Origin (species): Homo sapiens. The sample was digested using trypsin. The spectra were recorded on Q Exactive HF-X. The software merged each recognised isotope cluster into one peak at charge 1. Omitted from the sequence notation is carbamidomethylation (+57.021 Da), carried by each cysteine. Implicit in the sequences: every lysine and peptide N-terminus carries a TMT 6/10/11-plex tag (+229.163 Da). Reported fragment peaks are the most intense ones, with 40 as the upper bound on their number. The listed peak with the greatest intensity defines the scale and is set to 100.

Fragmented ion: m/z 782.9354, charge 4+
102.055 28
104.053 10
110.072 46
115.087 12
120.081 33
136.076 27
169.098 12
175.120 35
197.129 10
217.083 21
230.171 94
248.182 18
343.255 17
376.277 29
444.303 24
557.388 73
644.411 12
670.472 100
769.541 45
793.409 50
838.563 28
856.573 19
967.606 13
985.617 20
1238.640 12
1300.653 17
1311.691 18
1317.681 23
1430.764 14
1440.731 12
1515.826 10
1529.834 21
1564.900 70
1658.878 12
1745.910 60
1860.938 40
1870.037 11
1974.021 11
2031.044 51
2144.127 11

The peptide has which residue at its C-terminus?
It is arginine (R).

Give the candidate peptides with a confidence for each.
TLLLVSELGLDSEVLPVRGDHPAAQNR (0.98)

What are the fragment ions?
102.06 E immonium, 110.07 H immonium, 169.10 int. PA, 175.12 y1, 197.13 int. PV, 217.08 int. SE, 230.17 tag ion, 444.30 b2, 557.39 b3, 670.47 b4, 769.54 b5, 793.41 y7, 838.56 b6-H2O, 856.57 b6, 967.61 b7-H2O, 985.62 b7, 1300.65 y12-NH3, 1317.68 y12, 1430.76 y13, 1529.83 y14, 1658.88 y15, 1745.91 y16, 1860.94 y17, 1974.02 y18, 2031.04 y19, 2144.13 y20